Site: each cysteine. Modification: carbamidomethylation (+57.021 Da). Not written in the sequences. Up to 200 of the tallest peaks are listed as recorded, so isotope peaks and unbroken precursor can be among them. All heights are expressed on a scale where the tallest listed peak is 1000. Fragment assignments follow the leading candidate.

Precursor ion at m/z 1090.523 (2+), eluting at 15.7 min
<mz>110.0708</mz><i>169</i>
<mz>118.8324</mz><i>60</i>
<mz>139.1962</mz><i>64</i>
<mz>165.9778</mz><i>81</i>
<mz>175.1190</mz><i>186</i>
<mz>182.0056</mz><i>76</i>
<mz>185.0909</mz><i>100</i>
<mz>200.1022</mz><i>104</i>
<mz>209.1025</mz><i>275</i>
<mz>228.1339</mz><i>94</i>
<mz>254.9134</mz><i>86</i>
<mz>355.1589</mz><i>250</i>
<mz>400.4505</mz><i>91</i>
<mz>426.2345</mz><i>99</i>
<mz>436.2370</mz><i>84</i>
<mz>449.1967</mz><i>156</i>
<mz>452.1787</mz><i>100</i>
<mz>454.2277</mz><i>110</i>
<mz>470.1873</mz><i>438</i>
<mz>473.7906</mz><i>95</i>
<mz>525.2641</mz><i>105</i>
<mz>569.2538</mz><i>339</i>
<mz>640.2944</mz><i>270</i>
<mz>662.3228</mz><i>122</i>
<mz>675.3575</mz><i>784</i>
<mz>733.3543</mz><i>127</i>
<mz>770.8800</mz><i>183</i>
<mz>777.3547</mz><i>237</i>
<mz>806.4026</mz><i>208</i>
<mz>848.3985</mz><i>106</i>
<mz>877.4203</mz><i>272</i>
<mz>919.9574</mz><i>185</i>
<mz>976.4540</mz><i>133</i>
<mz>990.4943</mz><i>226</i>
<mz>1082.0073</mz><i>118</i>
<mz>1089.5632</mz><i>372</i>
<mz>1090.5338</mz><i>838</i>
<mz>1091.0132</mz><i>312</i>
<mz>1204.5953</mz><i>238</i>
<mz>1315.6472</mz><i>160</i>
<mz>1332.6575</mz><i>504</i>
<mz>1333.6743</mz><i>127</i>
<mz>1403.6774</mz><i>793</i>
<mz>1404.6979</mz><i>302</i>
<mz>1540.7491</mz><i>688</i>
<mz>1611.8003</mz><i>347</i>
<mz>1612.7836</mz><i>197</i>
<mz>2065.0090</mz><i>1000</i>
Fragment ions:
175.1190,y1
449.1967,y3
675.3575,y5
877.4203,y7
990.4943,y8
1204.5953,y10
1332.6575,y11
1403.6774,y12
1540.7491,y13
770.8800,y13(2+)
1611.8003,y14
806.4026,y14(2+)
919.9574,y17(2+)
2065.0090,y19
470.1873,b5
569.2538,b6
640.2944,b7
777.3547,b8
848.3985,b9
976.4540,b10
1315.6472,y11-17
452.1787,b5-18
185.0909,a2
1082.0073,parent-17(2+)
200.1022,int(AQ)
209.1025,int(AH)
228.1339,int(GAV)
355.1589,int(PEGA)
454.2277,int(PEGAV)
525.2641,int(PEGAVA)
110.0708,imm(H)
Proposed peptides:
- DPEGAVAHAQDVISDLLCNR | 0.99
Mods: only the fixed ones
Calculated monoisotopic mass: 2179.0328 Da
Backbone bonds with an ion: 13 of 19
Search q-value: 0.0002

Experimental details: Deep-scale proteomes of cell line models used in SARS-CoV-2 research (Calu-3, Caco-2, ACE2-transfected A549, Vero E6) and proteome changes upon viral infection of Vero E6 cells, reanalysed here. Digest: trypsin. Which instrument? Orbitrap Fusion Lumos.